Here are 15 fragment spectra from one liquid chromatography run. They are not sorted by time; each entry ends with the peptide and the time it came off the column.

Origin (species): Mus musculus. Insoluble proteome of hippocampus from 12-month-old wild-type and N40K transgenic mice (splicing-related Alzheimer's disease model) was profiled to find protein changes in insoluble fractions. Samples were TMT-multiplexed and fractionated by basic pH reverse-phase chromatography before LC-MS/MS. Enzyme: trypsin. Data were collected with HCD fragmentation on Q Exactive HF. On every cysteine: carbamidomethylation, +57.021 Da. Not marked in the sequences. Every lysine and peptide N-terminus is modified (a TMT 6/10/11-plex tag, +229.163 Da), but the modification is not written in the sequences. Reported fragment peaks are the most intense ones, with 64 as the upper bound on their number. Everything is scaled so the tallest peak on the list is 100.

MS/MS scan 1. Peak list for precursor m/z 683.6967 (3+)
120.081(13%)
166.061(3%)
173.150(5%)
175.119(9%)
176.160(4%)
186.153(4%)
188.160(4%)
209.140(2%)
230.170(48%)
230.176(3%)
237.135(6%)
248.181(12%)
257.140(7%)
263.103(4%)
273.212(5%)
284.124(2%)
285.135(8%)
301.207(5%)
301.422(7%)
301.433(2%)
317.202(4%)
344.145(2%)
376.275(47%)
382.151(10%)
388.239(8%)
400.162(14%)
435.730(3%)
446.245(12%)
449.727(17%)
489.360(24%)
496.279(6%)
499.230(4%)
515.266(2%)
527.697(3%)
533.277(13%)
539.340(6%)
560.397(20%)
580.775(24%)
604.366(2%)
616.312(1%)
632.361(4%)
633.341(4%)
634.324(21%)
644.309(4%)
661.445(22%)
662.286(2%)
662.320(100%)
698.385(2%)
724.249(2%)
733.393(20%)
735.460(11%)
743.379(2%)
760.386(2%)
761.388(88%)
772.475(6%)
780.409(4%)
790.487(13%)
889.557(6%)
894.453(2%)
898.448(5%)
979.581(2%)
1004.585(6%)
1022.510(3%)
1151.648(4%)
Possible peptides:
1. SESEVHFDVETAIK [0.90]
Fragment annotation: y1 (376.28), y2 (489.36), y3 (560.40), y4 (661.45), y5 (790.49), y6 (889.56), y7 (1004.59), y8 (1151.65), b1 (317.20), b2 (446.25), b3 (533.28), b4 (662.32), b5 (761.39), b6 (898.45), b6(2+) (449.73), b8(2+) (580.78), y5-H2O (772.48), b3-H2O (515.27), b4-H2O (644.31), b5-H2O (743.38), a4 (634.32), a5 (733.39), internal VH-CO (209.14), internal VH (237.14), internal HF-CO (257.14), internal FD (263.10), internal HF (285.14), internal DVE (344.15), internal HFD (400.16), internal VHFD (499.23), imm F (120.08), whole tag (230.17)
Eluted at 64.2 min

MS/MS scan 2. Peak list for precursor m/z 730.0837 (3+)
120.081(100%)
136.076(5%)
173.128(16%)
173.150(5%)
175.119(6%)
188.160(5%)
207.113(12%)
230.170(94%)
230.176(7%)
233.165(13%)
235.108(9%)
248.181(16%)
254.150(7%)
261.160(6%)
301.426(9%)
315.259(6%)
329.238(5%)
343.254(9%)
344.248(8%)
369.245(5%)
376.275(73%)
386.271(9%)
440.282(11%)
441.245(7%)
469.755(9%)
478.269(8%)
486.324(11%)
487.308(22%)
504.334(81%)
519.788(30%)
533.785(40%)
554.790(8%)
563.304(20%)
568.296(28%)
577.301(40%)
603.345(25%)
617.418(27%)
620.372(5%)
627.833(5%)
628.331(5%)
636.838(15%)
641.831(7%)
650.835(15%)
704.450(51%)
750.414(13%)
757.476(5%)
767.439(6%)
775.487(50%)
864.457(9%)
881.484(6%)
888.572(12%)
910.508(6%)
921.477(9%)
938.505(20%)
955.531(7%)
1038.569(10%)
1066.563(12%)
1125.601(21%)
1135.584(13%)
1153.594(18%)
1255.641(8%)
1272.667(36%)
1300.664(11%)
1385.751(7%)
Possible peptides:
1. RAYFNGQSFIASIQK [0.99]
Fragment annotation: y1 (376.28), y2 (504.33), y3 (617.42), y4 (704.45), y5 (775.49), y6 (888.57), b1 (386.27), b3 (620.37), b4 (767.44), b5 (881.48), b5(2+) (441.25), b6 (938.51), b6(2+) (469.76), b7 (1066.56), b7(2+) (533.79), b8 (1153.59), b8(2+) (577.30), b9 (1300.66), b9(2+) (650.84), y2-H2O (486.32), y2-NH3 (487.31), y5-H2O (757.48), b2-NH3 (440.28), b3-NH3 (603.35), b4-NH3 (750.41), b5-NH3 (864.46), b6-NH3 (921.48), b8-H2O (1135.58), b8-H2O(2+) (568.30), b9-H2O(2+) (641.83), a6 (910.51), a7 (1038.57), a8 (1125.60), a9 (1272.67), internal AY-CO (207.11), internal FI-CO (233.17), internal AY (235.11), internal FI (261.16), imm F (120.08), imm Y (136.08), whole tag (230.17)
Eluted at 82.2 min

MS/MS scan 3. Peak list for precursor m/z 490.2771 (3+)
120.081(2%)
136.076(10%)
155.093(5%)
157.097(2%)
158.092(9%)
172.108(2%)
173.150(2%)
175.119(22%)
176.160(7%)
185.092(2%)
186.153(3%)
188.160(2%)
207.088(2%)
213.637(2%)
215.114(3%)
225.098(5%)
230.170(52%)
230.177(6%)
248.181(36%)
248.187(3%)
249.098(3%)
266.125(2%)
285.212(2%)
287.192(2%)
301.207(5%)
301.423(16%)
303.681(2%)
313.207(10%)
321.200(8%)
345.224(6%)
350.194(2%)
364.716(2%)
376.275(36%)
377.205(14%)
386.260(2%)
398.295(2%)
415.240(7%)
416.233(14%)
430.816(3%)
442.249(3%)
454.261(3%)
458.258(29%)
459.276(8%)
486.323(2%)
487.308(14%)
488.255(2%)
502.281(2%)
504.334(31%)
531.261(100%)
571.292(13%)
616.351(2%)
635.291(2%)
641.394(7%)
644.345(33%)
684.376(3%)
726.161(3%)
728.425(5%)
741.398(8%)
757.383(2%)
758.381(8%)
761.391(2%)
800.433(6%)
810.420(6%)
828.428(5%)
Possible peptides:
1. ADDLPSHQK [0.99]
Fragment annotation: y1 (376.28), y2 (504.33), y3 (641.39), y3(2+) (321.20), y4 (728.43), y4(2+) (364.72), b1 (301.21), b2 (416.23), b3 (531.26), b4 (644.35), b5 (741.40), b6 (828.43), y2-H2O (486.32), y2-NH3 (487.31), b6-H2O (810.42), a4 (616.35), a6 (800.43), internal PS-CO (157.10), internal PS (185.09), internal SH-H2O (207.09), internal SH (225.10), internal HQ (266.13), whole tag (230.17)
Eluted at 22.9 min

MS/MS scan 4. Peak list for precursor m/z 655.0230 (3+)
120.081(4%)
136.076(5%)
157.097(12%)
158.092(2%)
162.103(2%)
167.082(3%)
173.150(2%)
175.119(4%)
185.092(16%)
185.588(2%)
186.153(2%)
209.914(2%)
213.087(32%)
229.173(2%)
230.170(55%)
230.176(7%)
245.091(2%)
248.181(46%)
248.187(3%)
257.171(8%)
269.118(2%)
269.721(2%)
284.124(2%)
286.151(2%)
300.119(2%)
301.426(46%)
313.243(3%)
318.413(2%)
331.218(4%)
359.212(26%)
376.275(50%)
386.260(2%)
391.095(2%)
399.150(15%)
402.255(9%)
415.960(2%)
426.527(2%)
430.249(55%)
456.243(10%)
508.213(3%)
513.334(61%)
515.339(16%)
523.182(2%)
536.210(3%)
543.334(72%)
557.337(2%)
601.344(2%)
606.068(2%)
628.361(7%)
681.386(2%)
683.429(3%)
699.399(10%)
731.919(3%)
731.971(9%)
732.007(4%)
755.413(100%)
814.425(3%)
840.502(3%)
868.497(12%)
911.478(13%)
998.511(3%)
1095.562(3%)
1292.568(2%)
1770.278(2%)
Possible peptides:
1. EALPDLPSPDADHK [0.99]
Fragment annotation: y1 (376.28), y2 (513.33), y2(2+) (257.17), y3 (628.36), y4 (699.40), y5 (814.43), y6 (911.48), y6(2+) (456.24), y7 (998.51), y8 (1095.56), b1 (359.21), b2 (430.25), b3 (543.33), b5 (755.41), b6 (868.50), y4-H2O (681.39), a1 (331.22), a2 (402.26), a3 (515.34), a6 (840.50), internal PS-CO (157.10), internal PS-H2O (167.08), internal PS (185.09), internal PD (213.09), internal PDA (284.12), internal SPD (300.12), internal PDAD (399.15), internal PDADH (536.21), whole tag (230.17)
Eluted at 56.1 min

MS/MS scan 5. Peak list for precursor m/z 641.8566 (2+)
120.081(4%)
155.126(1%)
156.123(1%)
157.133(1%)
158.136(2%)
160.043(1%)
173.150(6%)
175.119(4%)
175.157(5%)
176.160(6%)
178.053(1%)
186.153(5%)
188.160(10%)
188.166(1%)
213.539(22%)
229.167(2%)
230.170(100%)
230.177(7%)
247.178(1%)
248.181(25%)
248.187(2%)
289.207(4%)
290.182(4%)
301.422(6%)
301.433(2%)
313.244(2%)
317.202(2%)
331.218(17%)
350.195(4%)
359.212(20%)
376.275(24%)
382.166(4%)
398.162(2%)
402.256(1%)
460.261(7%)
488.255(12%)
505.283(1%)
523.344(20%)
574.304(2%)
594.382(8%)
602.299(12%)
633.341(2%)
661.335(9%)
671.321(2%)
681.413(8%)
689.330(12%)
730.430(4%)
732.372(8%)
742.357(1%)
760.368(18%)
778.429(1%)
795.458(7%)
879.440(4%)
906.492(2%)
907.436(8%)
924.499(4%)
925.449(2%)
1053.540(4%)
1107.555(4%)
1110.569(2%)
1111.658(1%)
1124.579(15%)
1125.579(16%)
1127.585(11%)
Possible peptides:
1. EENSAFK [0.99]
Fragment annotation: y1 (376.28), y2 (523.34), y3 (594.38), y4 (681.41), y5 (795.46), y6 (924.50), b1 (359.21), b2 (488.26), b3 (602.30), b4 (689.33), b5 (760.37), b6 (907.44), y5-NH3 (778.43), y6-H2O (906.49), b4-H2O (671.32), b5-H2O (742.36), a1 (331.22), a2 (460.26), a3 (574.30), a4 (661.34), a5 (732.37), a6 (879.44), precursor-NH3(2+) (633.34), imm F (120.08), whole tag (230.17)
Eluted at 27.2 min

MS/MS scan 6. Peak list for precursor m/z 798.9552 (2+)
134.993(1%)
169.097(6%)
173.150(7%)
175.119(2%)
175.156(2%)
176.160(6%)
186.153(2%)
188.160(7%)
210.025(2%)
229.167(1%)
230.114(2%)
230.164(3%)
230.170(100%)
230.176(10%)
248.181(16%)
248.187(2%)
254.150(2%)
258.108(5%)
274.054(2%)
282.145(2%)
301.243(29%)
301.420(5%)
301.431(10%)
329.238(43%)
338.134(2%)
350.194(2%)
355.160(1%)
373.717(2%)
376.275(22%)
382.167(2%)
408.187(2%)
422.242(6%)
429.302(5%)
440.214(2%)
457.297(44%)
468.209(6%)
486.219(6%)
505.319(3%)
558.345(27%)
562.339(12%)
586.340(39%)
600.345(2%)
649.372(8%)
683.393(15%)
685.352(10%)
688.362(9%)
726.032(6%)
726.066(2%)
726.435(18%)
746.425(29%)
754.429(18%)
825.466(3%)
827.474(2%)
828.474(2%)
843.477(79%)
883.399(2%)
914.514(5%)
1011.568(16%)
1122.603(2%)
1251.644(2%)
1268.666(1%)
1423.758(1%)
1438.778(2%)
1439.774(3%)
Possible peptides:
1. VQEPAPPSGEK [0.99]
Fragment annotation: y1 (376.28), y2 (505.32), y3 (562.34), y4 (649.37), y5 (746.43), y5(2+) (373.72), y6 (843.48), y6(2+) (422.24), y7 (914.51), y8 (1011.57), y10 (1268.67), b1 (329.24), b2 (457.30), b3 (586.34), b4 (683.39), b5 (754.43), y6-H2O (825.47), y9-H2O (1122.60), y10-NH3 (1251.64), a1 (301.24), a2 (429.30), a3 (558.35), a5 (726.44), internal PA (169.10), internal QE-CO (230.11), internal QE (258.11), internal PPS (282.15), internal QEP (355.16), internal PPSGE (468.21), whole tag (230.17)
Eluted at 31.7 min

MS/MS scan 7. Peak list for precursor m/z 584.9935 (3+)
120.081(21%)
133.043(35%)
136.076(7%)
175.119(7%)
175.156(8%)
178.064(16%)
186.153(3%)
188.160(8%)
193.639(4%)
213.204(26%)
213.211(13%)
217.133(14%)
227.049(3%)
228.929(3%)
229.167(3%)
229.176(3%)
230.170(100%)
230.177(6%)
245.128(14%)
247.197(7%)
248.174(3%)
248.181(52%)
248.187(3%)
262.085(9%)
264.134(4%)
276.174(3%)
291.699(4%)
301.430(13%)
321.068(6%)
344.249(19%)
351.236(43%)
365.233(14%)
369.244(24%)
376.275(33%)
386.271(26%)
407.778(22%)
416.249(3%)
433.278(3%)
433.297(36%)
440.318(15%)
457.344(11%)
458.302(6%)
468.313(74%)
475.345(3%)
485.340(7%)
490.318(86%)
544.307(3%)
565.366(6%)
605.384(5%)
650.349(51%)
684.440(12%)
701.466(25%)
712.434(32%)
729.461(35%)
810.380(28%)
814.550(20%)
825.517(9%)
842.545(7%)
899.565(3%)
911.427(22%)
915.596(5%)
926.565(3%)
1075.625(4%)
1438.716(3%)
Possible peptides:
1. RVPFITCCGGK [0.99]
Fragment annotation: y1 (376.28), y2 (433.30), y3 (490.32), y4 (650.35), y5 (810.38), y6 (911.43), b1 (386.27), b1(2+) (193.64), b2 (485.34), b3(2+) (291.70), b4 (729.46), b4(2+) (365.23), b5 (842.55), b2-NH3 (468.31), b3-NH3 (565.37), b4-NH3 (712.43), b5-NH3 (825.52), b6-NH3 (926.57), a2 (457.34), a4 (701.47), a5 (814.55), internal PF-CO (217.13), internal PF (245.13), internal TC (262.09), internal CC (321.07), imm F (120.08), imm C(cam) (133.04), whole tag (230.17)
Eluted at 49.7 min

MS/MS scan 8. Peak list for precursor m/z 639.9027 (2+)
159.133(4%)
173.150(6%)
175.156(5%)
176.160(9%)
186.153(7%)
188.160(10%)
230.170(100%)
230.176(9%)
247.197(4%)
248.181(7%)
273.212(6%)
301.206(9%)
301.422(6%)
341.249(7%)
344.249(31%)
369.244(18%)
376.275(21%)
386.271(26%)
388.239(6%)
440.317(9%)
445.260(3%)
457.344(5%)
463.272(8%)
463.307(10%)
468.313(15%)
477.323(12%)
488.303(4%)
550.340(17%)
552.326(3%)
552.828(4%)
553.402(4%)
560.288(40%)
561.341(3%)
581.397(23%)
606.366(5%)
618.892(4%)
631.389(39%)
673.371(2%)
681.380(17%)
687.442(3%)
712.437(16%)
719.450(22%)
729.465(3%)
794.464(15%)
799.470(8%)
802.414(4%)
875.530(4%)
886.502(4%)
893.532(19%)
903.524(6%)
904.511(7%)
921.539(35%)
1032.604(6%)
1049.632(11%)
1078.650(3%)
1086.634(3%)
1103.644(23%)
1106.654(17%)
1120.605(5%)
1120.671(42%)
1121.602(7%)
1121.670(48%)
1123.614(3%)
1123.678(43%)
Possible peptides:
1. RVLMSSK [0.99]
Fragment annotation: y1 (376.28), y2 (463.31), y3 (550.34), y4 (681.38), y5 (794.46), y6 (893.53), b1 (386.27), b4 (729.47), b6 (903.52), b2-NH3 (468.31), b3-NH3 (581.40), b4-NH3 (712.44), b5-NH3 (799.47), b6-NH3 (886.50), a2 (457.34), a6 (875.53), precursor-NH3(2+) (631.39), whole tag (230.17)
Eluted at 26.9 min

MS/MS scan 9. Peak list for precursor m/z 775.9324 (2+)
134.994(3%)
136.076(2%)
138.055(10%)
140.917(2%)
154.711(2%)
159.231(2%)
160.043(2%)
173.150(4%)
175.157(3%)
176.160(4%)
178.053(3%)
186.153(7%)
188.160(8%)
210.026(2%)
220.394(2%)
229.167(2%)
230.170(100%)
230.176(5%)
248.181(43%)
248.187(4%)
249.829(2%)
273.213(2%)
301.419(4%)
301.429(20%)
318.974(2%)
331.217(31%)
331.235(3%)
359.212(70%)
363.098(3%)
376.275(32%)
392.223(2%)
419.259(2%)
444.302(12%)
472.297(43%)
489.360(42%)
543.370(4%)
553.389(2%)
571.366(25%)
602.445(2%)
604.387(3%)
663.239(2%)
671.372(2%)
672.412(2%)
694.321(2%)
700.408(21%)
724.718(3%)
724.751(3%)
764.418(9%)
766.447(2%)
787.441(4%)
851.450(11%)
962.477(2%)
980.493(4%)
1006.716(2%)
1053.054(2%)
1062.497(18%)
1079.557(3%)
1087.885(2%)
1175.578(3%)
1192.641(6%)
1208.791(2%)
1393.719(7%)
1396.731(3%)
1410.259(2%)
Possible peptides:
1. EIVESCDLK [0.99]
Fragment annotation: y1 (376.28), y2 (489.36), y3 (604.39), y4 (764.42), y5 (851.45), y6 (980.49), y7 (1079.56), y8 (1192.64), b1 (359.21), b2 (472.30), b3 (571.37), b4 (700.41), b5 (787.44), b7 (1062.50), b8 (1175.58), y6-H2O (962.48), a1 (331.22), a2 (444.30), a3 (543.37), a4 (672.41), internal SCD (363.10), whole tag (230.17)
Eluted at 45.6 min

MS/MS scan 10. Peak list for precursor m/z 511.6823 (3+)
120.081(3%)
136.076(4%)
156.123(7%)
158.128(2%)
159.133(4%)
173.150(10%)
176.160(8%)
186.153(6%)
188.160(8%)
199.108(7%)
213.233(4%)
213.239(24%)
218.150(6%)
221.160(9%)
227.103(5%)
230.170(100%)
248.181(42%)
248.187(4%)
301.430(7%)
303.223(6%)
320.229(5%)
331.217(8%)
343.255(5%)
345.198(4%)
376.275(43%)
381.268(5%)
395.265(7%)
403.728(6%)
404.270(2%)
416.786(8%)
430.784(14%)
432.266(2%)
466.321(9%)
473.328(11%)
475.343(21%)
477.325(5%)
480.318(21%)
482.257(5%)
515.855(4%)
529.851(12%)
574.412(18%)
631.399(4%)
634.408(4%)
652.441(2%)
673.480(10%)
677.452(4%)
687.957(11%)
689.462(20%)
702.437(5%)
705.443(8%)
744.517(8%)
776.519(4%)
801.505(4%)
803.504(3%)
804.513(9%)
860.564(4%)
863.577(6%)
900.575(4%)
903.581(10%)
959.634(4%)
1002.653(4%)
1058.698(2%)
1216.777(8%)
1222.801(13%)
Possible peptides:
1. TTKAVVVK [0.99]
Fragment annotation: y1 (376.28), y2 (475.34), y3 (574.41), y4 (673.48), y5 (744.52), b1 (331.22), b2 (432.27), b3(2+) (395.27), b4 (860.56), b4(2+) (430.78), b5 (959.63), b5(2+) (480.32), b6 (1058.70), b6(2+) (529.85), a1 (303.22), a2 (404.27), whole tag (230.17)
Eluted at 35.8 min

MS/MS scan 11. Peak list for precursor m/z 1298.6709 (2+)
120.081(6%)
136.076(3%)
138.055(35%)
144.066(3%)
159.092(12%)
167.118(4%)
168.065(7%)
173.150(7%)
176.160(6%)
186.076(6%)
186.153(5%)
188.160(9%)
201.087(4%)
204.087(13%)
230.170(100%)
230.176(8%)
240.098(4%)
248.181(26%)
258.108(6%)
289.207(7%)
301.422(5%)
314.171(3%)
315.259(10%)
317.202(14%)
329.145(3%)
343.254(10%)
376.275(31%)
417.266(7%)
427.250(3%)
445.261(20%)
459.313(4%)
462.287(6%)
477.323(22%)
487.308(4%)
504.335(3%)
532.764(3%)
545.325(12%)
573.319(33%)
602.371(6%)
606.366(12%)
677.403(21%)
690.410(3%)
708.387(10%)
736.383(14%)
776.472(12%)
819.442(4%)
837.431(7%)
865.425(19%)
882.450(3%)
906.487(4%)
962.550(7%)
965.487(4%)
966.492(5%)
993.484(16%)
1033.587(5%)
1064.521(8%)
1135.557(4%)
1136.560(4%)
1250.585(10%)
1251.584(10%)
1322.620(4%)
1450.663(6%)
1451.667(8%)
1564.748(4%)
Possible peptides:
1. SQQYEQAADAELAWVAETK [0.99]
Fragment annotation: y1 (376.28), y2 (477.32), y3 (606.37), y4 (677.40), y5 (776.47), y6 (962.55), y7 (1033.59), b1 (317.20), b2 (445.26), b3 (573.32), b4 (736.38), b5 (865.43), b6 (993.48), b7 (1064.52), b8 (1135.56), b9 (1250.59), b11 (1450.66), y2-H2O (459.31), b2-H2O (427.25), a1 (289.21), a2 (417.27), a3 (545.33), a4 (708.39), a5 (837.43), a6 (965.49), internal AE (201.09), internal EQ-H2O (240.10), internal EQ (258.11), internal AEL (314.17), internal EQA (329.15), imm Y (136.08), imm W (159.09), whole tag (230.17), a6+i (966.49), b8+i (1136.56), b9+i (1251.58), b11+i (1451.67)
Eluted at 91.8 min

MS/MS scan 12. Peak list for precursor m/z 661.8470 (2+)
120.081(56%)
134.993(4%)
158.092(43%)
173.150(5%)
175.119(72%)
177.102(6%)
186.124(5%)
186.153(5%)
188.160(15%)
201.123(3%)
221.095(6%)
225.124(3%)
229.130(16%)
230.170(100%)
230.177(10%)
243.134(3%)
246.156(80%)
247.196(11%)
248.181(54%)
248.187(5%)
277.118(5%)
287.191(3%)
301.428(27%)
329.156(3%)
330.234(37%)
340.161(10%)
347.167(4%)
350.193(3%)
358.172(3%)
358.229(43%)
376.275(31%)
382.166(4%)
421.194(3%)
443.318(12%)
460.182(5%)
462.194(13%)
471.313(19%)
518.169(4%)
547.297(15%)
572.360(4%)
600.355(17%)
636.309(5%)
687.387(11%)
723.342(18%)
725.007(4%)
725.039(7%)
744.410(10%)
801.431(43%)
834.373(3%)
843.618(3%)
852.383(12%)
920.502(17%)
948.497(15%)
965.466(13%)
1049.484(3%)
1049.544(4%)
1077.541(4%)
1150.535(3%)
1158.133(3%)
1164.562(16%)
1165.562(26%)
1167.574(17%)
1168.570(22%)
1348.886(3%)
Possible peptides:
1. QLESGGFEAR [0.99]
Fragment annotation: y1 (175.12), y2 (246.16), y6 (636.31), y7 (723.34), y8 (852.38), y9 (965.47), b1 (358.23), b2 (471.31), b3 (600.36), b4 (687.39), b5 (744.41), b6 (801.43), b7 (948.50), b8 (1077.54), y1-NH3 (158.09), y2-NH3 (229.13), y3-NH3 (358.17), y8-H2O (834.37), a1 (330.23), a2 (443.32), a3 (572.36), a7 (920.50), a8 (1049.54), internal LE-H2O (225.12), internal LE (243.13), internal FE (277.12), imm F (120.08), whole tag (230.17)
Eluted at 30.9 min

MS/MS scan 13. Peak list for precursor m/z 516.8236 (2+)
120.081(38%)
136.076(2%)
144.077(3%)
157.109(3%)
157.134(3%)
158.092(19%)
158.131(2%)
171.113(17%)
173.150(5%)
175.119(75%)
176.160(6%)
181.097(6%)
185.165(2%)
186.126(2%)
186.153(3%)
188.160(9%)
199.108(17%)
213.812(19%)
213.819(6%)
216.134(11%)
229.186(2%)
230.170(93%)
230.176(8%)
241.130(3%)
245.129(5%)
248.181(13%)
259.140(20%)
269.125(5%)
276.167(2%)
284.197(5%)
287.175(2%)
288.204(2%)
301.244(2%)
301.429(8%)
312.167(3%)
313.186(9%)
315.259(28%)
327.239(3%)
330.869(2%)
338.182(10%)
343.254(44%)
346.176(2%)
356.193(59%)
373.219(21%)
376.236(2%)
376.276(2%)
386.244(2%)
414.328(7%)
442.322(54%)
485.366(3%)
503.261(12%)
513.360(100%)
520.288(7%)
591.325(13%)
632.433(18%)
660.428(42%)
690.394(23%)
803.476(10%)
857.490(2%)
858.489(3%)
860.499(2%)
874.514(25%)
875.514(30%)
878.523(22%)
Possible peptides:
1. LVAFPTR [0.99]
Fragment annotation: y1 (175.12), y2 (276.17), y3 (373.22), y4 (520.29), y5 (591.33), y6 (690.39), b1 (343.25), b2 (442.32), b3 (513.36), b4 (660.43), y1-H2O (157.11), y1-NH3 (158.09), y2-NH3 (259.14), y3-NH3 (356.19), y4-NH3 (503.26), a1 (315.26), a2 (414.33), a3 (485.37), a4 (632.43), internal VA (171.11), internal PT-H2O (181.10), internal PT (199.11), internal FP (245.13), internal FPT (346.18), imm F (120.08), whole tag (230.17)
Eluted at 55.3 min

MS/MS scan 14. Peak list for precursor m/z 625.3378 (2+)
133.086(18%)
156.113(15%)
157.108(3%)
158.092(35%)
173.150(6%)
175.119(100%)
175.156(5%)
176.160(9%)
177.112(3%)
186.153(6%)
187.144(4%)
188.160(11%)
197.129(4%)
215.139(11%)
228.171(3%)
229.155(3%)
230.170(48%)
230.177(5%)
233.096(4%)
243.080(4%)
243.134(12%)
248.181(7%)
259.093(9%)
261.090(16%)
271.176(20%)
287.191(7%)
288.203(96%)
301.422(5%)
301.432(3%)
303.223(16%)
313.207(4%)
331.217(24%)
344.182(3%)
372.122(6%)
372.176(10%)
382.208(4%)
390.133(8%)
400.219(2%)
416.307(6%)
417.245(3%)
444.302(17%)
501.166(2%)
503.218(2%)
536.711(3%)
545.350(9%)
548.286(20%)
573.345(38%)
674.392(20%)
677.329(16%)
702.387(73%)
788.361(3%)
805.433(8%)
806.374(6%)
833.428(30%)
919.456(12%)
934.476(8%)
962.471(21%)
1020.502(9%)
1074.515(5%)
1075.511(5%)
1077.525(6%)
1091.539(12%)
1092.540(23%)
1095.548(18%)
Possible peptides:
1. TLEEMELR [0.99]
Fragment annotation: y1 (175.12), y2 (288.20), y3 (417.25), y4 (548.29), y5 (677.33), y6 (806.37), y7 (919.46), b1 (331.22), b2 (444.30), b3 (573.35), b4 (702.39), b5 (833.43), b6 (962.47), y1-H2O (157.11), y1-NH3 (158.09), y2-NH3 (271.18), y3-NH3 (400.22), y6-H2O (788.36), a1 (303.22), a2 (416.31), a3 (545.35), a4 (674.39), a5 (805.43), a6 (934.48), internal LE-CO (215.14), internal EM-CO (233.10), internal EM-H2O (243.08), internal LE (243.13), internal EE (259.09), internal EM (261.09), internal EEM-H2O (372.12), internal LEE (372.18), internal EEM (390.13), internal LEEM (503.22), whole tag (230.17)
Eluted at 47.5 min

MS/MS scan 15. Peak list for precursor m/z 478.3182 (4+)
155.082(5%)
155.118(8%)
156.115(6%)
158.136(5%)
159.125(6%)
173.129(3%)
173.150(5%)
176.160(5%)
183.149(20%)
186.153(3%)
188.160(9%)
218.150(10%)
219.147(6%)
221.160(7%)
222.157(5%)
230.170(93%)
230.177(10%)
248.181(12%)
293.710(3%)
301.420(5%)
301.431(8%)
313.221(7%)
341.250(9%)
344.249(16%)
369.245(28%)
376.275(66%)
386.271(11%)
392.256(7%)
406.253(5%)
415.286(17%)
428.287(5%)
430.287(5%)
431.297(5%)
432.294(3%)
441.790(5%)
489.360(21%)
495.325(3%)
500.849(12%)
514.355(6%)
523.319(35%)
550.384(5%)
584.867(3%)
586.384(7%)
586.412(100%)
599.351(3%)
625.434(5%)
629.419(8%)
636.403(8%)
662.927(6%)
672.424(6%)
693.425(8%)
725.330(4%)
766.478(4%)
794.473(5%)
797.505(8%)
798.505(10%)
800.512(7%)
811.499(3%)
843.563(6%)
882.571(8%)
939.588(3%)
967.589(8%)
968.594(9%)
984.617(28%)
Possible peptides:
1. RPGIGTVGKPIK [0.99]
Fragment annotation: y1 (376.28), y2 (489.36), y3 (586.41), y3(2+) (293.71), y5(2+) (500.85), y6(2+) (550.38), y8(2+) (629.42), b1 (386.27), b6 (811.50), b6(2+) (406.25), b8 (967.59), b9(2+) (662.93), b3-NH3 (523.32), b4-NH3 (636.40), b5-NH3 (693.43), b6-NH3 (794.47), a8 (939.59), internal VGK (514.36), whole tag (230.17), b8+i (968.59)
Eluted at 39.1 min